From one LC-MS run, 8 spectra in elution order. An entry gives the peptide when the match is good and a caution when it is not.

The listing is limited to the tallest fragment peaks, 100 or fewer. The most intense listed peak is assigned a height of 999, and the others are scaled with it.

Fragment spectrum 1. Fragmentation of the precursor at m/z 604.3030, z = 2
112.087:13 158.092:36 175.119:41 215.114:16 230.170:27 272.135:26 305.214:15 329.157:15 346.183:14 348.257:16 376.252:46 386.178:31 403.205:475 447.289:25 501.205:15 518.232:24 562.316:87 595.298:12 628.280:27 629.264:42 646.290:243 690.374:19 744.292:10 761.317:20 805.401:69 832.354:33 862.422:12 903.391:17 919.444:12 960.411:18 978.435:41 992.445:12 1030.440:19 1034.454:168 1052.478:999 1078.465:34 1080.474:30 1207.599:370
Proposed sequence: (tmtpro)-AADQN(deam)GGGGR 0.99
Mass error: +0.1 ppm
Ions assigned: 175.119 -> y1 | 346.183 -> y4 | 403.205 -> y5 | 518.232 -> y6 | 646.290 -> y7 | 761.317 -> y8 | 832.354 -> y9 | 376.252 -> b1 | 447.289 -> b2 | 562.316 -> b3 | 690.374 -> b4 | 805.401 -> b5 | 862.422 -> b6 | 919.444 -> b7 | 158.092 -> y1-NH3 | 215.114 -> y2-NH3 | 272.135 -> y3-NH3 | 329.157 -> y4-NH3 | 386.178 -> y5-NH3 | 501.205 -> y6-NH3 | 629.264 -> y7-NH3 | 744.292 -> y8-NH3 | 348.257 -> a1 | 595.298 -> precursor-H2O++ | 1207.599 -> precursor | 112.087 -> immonium R-NH3 | 305.214 -> cleaved tag

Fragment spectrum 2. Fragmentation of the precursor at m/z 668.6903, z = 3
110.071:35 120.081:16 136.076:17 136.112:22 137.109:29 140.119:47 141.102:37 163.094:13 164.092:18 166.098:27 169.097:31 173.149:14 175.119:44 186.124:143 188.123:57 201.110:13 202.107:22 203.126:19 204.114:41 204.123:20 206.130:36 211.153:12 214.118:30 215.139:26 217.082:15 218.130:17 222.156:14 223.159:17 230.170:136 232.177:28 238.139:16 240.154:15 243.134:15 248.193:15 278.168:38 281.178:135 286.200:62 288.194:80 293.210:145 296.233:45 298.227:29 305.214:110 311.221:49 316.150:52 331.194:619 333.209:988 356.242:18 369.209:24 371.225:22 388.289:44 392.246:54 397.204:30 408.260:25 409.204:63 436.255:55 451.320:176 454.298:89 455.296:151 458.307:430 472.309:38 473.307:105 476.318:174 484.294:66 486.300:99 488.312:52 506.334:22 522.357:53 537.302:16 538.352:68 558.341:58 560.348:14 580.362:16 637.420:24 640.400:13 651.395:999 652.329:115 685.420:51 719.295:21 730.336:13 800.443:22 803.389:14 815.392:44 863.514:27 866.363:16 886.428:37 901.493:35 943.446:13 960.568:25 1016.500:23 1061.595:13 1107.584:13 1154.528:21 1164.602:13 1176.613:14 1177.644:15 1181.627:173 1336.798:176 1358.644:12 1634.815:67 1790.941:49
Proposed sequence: NVSEELDRTPPEVSK(tmtpro) 0.70
Ions assigned: 451.320 -> y1 | 538.352 -> y2 | 637.420 -> y3 | 863.514 -> y5 | 960.568 -> y6 | 1790.941 -> y13 | 214.118 -> b2 | 943.446 -> b8 | 186.124 -> a2 | 305.214 -> cleaved tag

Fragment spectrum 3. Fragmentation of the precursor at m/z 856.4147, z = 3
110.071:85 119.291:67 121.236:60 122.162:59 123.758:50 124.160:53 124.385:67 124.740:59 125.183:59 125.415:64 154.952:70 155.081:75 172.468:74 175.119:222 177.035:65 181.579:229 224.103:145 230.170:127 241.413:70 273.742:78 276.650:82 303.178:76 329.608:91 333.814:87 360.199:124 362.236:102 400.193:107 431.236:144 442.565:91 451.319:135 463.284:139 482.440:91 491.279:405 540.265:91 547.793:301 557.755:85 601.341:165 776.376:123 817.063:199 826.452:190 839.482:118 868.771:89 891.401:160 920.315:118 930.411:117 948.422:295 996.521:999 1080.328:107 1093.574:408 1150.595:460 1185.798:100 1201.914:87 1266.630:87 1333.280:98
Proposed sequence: (tmtpro)-GEP(ox)GDDGPSGLDGPP(ox)GPQGLAGQR 0.70
Ions assigned: 175.119 -> y1 | 303.178 -> y2 | 360.199 -> y3 | 431.236 -> y4 | 601.341 -> y6 | 826.452 -> y8 | 996.521 -> y10 | 1093.574 -> y11 | 1150.595 -> y12 | 362.236 -> b1 | 491.279 -> b2 | 776.376 -> b5 | 891.401 -> b6 | 948.422 -> b7 | 930.411 -> b7-H2O | 463.284 -> a2 | 155.081 -> int(GP)

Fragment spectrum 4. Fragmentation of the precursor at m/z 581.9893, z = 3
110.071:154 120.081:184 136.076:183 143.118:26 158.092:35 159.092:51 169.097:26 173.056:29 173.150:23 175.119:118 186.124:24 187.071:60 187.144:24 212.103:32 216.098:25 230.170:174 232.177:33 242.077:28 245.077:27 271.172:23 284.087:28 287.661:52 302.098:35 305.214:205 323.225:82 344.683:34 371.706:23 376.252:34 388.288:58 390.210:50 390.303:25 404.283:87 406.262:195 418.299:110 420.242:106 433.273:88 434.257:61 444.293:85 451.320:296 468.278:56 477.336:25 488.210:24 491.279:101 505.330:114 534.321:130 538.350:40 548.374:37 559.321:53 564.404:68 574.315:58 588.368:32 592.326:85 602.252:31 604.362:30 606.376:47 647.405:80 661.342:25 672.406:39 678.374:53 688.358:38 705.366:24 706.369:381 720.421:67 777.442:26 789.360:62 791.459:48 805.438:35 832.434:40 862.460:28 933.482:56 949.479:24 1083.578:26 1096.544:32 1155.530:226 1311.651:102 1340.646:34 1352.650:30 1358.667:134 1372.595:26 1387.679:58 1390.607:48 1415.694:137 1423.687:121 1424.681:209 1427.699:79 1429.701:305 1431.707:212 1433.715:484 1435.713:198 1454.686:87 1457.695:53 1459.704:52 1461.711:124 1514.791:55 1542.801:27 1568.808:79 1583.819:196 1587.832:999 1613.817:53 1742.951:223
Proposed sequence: (tmtpro)-QTLYTC(cam)LDVGLR with an M+1 precursor 0.90
Ions assigned: 175.119 -> y1 | 444.293 -> y4 | 559.321 -> y5 | 672.406 -> y6 | 832.434 -> y7 | 933.482 -> y8 | 1096.544 -> y9 | 433.273 -> b1 | 534.321 -> b2 | 647.405 -> b3 | 158.092 -> y1-NH3 | 1742.951 -> precursor | 136.076 -> immonium Y | 305.214 -> cleaved tag

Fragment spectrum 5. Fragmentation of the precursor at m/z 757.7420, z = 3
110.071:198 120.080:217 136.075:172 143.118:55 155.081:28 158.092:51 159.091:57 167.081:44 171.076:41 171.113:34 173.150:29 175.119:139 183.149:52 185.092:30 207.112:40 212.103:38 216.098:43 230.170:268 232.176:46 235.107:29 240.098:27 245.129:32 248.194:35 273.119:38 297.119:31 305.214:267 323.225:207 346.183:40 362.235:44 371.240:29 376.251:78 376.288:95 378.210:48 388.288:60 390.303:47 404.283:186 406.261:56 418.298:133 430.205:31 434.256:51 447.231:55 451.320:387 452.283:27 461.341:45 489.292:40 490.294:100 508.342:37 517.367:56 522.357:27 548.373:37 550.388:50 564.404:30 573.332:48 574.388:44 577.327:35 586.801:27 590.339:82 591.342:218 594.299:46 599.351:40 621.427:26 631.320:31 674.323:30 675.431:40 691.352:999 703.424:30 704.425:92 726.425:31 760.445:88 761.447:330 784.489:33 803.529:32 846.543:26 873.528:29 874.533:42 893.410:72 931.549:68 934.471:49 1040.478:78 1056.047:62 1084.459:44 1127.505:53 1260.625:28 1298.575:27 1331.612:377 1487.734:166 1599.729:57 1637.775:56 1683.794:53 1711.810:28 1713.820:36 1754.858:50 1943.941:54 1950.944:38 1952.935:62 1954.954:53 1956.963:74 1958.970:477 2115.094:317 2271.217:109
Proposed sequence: (tmtpro)-VIGIEC(cam)SSISDYAVK(tmtpro) + a sodium ion in place of a proton (+21.982 Da) (site open) 0.40
Ions assigned: 451.320 -> y1 | 550.388 -> y2 | 621.427 -> y3 | 784.489 -> y4 | 1754.858 -> y13 | 934.471 -> y14++ | 404.283 -> b1 | 517.367 -> b2 | 574.388 -> b3 | 1487.734 -> b11 | 376.288 -> a1 | 2271.217 -> precursor | 136.075 -> immonium Y | 305.214 -> cleaved tag

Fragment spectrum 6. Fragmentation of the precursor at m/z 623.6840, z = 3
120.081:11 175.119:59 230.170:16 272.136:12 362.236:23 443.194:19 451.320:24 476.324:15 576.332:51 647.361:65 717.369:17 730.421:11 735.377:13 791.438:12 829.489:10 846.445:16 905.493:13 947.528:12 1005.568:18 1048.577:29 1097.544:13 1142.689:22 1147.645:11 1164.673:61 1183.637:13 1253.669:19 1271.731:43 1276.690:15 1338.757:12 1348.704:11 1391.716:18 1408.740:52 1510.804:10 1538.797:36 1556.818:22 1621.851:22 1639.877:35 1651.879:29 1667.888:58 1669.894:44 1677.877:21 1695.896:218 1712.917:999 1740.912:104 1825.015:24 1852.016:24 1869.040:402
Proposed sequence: (tmtpro)-GVDEVTIVNILTNR with a sodium ion in place of a proton (+21.982 Da) (unlocalised) 0.40
Ions assigned: 175.119 -> y1 | 730.421 -> y6 | 829.489 -> y7 | 1142.689 -> y10 | 647.361 -> y11++ | 1408.740 -> y12 | 362.236 -> b1 | 576.332 -> b3 | 1253.669 -> b9 | 272.136 -> y2-NH3 | 1276.690 -> y11-NH3 | 1391.716 -> y12-NH3 | 1869.040 -> precursor

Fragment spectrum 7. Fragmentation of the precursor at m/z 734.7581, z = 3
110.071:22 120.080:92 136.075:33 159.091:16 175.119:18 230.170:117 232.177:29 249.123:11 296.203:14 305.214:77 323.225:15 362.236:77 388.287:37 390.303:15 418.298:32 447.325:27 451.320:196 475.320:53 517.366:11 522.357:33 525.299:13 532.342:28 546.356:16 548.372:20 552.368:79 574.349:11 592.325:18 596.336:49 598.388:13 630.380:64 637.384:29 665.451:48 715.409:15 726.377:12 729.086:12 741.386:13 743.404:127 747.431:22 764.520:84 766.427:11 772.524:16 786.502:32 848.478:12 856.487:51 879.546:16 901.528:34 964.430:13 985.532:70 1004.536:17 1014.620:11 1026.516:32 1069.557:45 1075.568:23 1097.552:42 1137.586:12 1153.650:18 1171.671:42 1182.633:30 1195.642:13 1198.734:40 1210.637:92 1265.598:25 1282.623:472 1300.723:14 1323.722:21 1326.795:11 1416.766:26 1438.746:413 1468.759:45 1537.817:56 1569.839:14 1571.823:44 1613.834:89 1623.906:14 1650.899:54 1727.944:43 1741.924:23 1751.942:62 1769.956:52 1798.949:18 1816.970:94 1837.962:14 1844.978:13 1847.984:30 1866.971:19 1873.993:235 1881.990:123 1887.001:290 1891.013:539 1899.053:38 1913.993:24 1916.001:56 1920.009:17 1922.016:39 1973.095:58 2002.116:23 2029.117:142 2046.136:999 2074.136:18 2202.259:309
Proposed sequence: (tmtpro)-GIGTNEQAIIDVLTK(tmtpro) with a sodium ion in place of a proton (+21.982 Da) (unlocalised) 0.90
Ions assigned: 451.320 -> y1 | 552.368 -> y2 | 665.451 -> y3 | 764.520 -> y4 | 901.528 -> y5 | 1014.620 -> y6 | 1198.734 -> y8 | 1326.795 -> y9 | 1727.944 -> y13 | 362.236 -> b1 | 475.320 -> b2 | 532.342 -> b3 | 747.431 -> b5 | 1004.536 -> b7 | 1075.568 -> b8 | 1438.746 -> b11 | 1537.817 -> b12 | 1650.899 -> b13 | 1751.942 -> b14 | 447.325 -> a2 | 729.086 -> precursor-NH3+++ | 2202.259 -> precursor | 305.214 -> cleaved tag

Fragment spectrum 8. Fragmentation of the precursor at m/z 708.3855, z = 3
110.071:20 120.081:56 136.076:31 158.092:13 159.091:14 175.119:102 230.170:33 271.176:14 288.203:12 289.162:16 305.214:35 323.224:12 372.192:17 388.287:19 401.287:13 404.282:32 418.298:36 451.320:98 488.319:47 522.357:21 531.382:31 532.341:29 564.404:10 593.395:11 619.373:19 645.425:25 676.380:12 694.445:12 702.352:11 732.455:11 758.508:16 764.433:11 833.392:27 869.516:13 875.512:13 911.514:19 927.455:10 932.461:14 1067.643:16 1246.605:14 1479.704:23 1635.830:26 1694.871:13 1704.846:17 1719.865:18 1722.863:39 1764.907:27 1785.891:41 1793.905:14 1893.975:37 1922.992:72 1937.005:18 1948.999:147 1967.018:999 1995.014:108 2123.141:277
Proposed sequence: (tmtpro)-VQSLQATFGTFESLLR and a sodium ion in place of a proton (+21.982 Da), position not fixed by the fragments 0.90
Ions assigned: 175.119 -> y1 | 288.203 -> y2 | 401.287 -> y3 | 488.319 -> y4 | 1719.865 -> y15 | 404.282 -> b1 | 532.341 -> b2 | 619.373 -> b3 | 732.455 -> b4 | 1635.830 -> b12 | 1722.863 -> b13 | 158.092 -> y1-NH3 | 271.176 -> y2-NH3 | 927.455 -> y8-NH3 | 1246.605 -> y11-NH3 | 1704.846 -> b13-H2O | 1694.871 -> a13 | 2123.141 -> precursor | 120.081 -> immonium F | 305.214 -> cleaved tag

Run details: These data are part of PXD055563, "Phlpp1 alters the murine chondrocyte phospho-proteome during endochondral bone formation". The sample was taken from Mus musculus. Conditions of this sample: material: chondrocytes; extract: total protein (unenriched); fraction: 08. enzyme=trypsin. The peptides were measured on Orbitrap Fusion Lumos.